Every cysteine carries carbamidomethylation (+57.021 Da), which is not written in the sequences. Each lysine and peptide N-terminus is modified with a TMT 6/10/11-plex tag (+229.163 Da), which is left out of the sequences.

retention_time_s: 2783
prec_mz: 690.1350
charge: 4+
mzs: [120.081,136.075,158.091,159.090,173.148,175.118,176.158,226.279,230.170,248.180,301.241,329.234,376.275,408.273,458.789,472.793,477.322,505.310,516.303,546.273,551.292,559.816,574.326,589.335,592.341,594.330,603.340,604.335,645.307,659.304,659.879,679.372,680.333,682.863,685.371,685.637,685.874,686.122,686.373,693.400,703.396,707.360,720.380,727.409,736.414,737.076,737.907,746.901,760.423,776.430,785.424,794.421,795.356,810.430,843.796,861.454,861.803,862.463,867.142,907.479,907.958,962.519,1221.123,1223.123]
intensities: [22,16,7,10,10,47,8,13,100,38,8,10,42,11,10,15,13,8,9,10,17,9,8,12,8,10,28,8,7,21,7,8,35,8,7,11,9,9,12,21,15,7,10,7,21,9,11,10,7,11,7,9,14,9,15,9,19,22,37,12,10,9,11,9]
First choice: VKEESSSISSLKDEFTQR, probability 0.99
Formula: C111[13C]12H204N27[15N]3O40
Calculated mass: 2756.5165 Da
Intensity explained: 54%
Bond coverage: 14 of 17
From protein: TATA element modulatory factor (TMF1, P82094)
Protein's organism: Homo sapiens
Neutral mass: 2756.511 Da
Ion assignments: immonium F = 120.081, y1-NH3 = 158.091, y1 = 175.118, whole tag = 230.170, a1 = 301.241, b1 = 329.234, b3++ = 408.273, b4++ = 472.793, b5++ = 516.303, y4 = 551.292, b6++ = 559.816, b7-H2O++ = 594.330, b7++ = 603.340, b8++ = 659.879, y5 = 680.333, precursor-H2O++++ = 685.637, precursor-NH3++++ = 685.874, precursor-NH3++++ isotope = 686.122, precursor-NH3++++ 2nd isotope = 686.373, b13+++ = 693.400, b9++ = 703.396, y10++ = 720.380, b14+++ = 736.414, b10-H2O++ = 737.907, b10++ = 746.901, b15+++ = 785.424, y6 = 795.356, y17+++ = 810.430, b17+++ = 861.803, y14++ = 907.479

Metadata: The analysed material came from Homo sapiens. Digested with trypsin. MS instrument: Orbitrap Fusion | fragmentation: HCD.